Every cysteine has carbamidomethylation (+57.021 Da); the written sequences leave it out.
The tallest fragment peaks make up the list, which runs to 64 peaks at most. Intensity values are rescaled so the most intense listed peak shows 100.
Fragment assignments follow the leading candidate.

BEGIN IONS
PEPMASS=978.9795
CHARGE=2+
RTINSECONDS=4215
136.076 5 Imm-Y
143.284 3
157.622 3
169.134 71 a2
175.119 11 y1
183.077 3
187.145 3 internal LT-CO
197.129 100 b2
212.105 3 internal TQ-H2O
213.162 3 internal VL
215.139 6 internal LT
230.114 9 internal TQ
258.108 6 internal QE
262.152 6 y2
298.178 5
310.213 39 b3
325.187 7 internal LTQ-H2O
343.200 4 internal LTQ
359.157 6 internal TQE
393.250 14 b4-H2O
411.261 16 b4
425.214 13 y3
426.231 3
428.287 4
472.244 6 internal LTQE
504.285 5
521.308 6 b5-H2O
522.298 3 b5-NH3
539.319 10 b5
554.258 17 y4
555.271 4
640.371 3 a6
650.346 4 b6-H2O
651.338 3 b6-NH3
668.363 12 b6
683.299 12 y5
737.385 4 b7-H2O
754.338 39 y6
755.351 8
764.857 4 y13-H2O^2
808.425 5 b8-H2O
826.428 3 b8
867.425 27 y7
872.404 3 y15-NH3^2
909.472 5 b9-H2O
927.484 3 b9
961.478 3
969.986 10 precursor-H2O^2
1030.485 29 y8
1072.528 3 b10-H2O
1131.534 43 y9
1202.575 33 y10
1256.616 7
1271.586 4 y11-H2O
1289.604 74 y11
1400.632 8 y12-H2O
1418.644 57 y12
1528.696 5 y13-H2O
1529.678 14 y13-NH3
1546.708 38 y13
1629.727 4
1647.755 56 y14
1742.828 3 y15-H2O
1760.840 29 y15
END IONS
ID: PVLTQESATYIAEEYSR (very high)
PTMs: none
Molecular formula: C86H133N21O31
Calculated mass: 1955.9476 Da
Cleavages seen: 15 of 16
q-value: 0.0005
From protein: DNA replication licensing factor MCM3 (MCM3, P25205)
Taxon: Homo sapiens
Precursor neutral mass: 1955.944 Da
Order taken from the database: P1-V2

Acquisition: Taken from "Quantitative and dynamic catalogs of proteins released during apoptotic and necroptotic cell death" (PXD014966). Source species: Homo sapiens. Sample details: treatment: vehicle (DMSO); time: 7 h; method: label-free. Digested with trypsin. Precursors were fragmented using HCD.